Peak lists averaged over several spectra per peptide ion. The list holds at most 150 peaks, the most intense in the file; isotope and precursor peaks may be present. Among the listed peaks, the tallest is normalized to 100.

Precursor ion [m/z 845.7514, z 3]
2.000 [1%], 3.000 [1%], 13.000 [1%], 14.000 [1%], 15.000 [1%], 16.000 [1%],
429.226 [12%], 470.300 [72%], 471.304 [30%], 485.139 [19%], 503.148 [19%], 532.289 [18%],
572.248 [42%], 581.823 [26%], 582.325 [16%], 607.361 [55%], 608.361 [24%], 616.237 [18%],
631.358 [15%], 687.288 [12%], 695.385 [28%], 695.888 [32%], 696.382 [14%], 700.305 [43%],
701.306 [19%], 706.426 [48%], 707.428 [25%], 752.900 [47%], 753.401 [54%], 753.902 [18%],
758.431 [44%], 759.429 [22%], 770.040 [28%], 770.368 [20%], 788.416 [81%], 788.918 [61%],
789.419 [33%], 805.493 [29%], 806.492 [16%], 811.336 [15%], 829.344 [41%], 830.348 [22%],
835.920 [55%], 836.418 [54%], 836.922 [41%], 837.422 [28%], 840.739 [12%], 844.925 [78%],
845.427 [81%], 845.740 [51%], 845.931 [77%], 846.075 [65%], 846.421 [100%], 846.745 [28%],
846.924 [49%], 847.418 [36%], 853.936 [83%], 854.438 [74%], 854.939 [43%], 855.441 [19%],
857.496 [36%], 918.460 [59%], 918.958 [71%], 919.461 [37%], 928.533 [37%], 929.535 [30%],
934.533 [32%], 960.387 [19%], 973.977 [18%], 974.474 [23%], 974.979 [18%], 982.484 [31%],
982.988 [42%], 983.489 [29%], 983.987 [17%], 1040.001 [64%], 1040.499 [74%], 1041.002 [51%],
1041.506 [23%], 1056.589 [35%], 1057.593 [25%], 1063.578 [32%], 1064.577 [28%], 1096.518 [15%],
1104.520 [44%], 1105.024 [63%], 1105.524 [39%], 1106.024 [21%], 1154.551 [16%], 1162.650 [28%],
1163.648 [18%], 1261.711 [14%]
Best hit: LDVEDQEMADGAVVEEVVHPVVR
Confidence in the match: high
Next best: none close
Monoisotopic mass: 2534.2323 Da
Backbone bonds with an ion: 16 of 22
Order not shown by the fragments: L1-V3, G11-A12, P20-R23
Fragment ions: 470.300 is y4; 607.361 is y5 +H; 706.426 is y6 +V; 805.493 is y7 +V; 934.533 is y8 +E; 1063.578 is y9 +E; 532.289 is y9^2; 1162.650 is y10 +V; 581.823 is y10^2; 1261.711 is y11 +V; 631.358 is y11^2; 695.385 is y13^2 +GA; 752.900 is y14^2 +D; 788.416 is y15^2 +A; 853.936 is y16^2 +M; 918.460 is y17^2 +E; 982.484 is y18^2 +Q; 1040.001 is y19^2 +D; 1104.520 is y20^2 +E; 572.248 is b5; 700.305 is b6 +Q; 829.344 is b7 +E; 960.387 is b8 +M; 973.977 is y18-NH3^2; 811.336 is b7-H2O; 845.740 is parent^3; 471.304 is y4 iso1; 582.325 is y10^2 iso1; 608.361 is y5 iso1; 695.888 is y13^2 iso1; 696.382 is y13^2 iso2; 701.306 is b6 iso1; 707.428 is y6 iso1; 753.401 is y14^2 iso1; 753.902 is y14^2 iso2; 788.918 is y15^2 iso1; 789.419 is y15^2 iso2; 806.492 is y7 iso1; 830.348 is b7 iso1; 846.075 is parent^3 iso1; 846.421 is parent^3 iso2; 846.745 is parent^3 iso3; 854.438 is y16^2 iso1; 854.939 is y16^2 iso2; 855.441 is y16^2 iso3; 918.958 is y17^2 iso1; 919.461 is y17^2 iso2; 974.474 is y18-NH3^2 iso1; 974.979 is y18-NH3^2 iso2; 982.988 is y18^2 iso1; 983.489 is y18^2 iso2; 983.987 is y18^2 iso3; 1040.499 is y19^2 iso1; 1041.002 is y19^2 iso2; 1041.506 is y19^2 iso3; 1064.577 is y9 iso1; 1105.024 is y20^2 iso1; 1105.524 is y20^2 iso2; 1106.024 is y20^2 iso3; 1163.648 is y10 iso1

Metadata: Taxonomy: Zea mays. Fragmentation was done with CID.